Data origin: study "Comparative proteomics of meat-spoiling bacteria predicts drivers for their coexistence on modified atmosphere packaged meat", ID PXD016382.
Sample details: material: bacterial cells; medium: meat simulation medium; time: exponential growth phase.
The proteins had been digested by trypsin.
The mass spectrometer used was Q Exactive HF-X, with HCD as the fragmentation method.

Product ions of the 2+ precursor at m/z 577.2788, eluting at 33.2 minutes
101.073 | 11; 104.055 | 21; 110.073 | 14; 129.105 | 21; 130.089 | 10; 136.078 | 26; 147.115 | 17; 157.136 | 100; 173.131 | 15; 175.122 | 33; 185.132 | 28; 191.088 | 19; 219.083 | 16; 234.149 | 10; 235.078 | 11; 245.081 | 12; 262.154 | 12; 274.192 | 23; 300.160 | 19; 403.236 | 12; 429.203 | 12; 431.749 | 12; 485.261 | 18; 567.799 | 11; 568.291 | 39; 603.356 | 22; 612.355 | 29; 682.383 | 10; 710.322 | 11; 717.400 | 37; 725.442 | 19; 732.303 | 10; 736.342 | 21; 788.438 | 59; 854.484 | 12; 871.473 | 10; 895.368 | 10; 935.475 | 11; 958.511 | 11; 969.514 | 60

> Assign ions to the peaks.
175.122 [y_1 +R]; 274.192 [y_2 +V]; 403.236 [y_3 +E]; 603.356 [y_5 +SL]; 717.400 [y_6 +N]; 788.438 [y_7 +A]; 935.475 [y_8 +M[+15.9949]]; 219.083 [b_2 +MS]; 871.473 [y_8-CH4SO]; 958.511 [y_9-CH4SO]; 191.088 [a_2]; 104.055 [immonium M]

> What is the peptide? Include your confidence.
1) MSM[+15.9949]ANSLEVR: fairly high, 95%
Further peaks fit a co-eluting peptide: AIDEISHQIK, charge 2, m/z 577.32; its peaks: 147.115 [y_1]; 185.132 [b_2]; 300.160 [b_3]; 429.203 [b_4]; 612.355 [y_5]; 725.442 [y_6]; 854.484 [y_7]; 969.514 [y_8]